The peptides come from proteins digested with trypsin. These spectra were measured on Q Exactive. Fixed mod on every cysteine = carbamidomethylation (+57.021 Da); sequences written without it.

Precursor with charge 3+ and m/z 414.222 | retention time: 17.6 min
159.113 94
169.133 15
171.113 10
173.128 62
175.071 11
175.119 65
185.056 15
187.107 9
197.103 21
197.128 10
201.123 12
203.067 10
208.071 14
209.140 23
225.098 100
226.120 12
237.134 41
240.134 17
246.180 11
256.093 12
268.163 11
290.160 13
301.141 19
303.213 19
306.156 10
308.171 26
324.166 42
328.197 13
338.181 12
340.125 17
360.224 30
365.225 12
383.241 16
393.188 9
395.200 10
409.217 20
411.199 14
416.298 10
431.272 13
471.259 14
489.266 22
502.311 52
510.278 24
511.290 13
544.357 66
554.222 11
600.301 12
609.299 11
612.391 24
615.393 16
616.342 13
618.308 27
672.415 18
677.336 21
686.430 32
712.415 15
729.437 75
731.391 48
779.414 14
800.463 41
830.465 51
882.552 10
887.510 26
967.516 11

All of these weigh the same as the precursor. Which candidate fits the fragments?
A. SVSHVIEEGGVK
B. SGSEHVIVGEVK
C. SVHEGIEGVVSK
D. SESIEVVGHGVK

Answer: A
Looking at matched b and y ions, we get 9 for A, 1 for B, 2 for C and 1 for D.

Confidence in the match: confident
Peak assignments: a2 at 159.113; b2 at 187.107; y2 at 246.180; y6-17^2 at 301.141; internal VSH-18 at 306.156; internal VSH at 324.166; y4 at 360.224; b4-18 at 393.188; b4 at 411.199; y5-18 at 471.259; y5 at 489.266; y6-18 at 600.301; y6 at 618.308; y7 at 731.391; y8 at 830.465; y9 at 967.516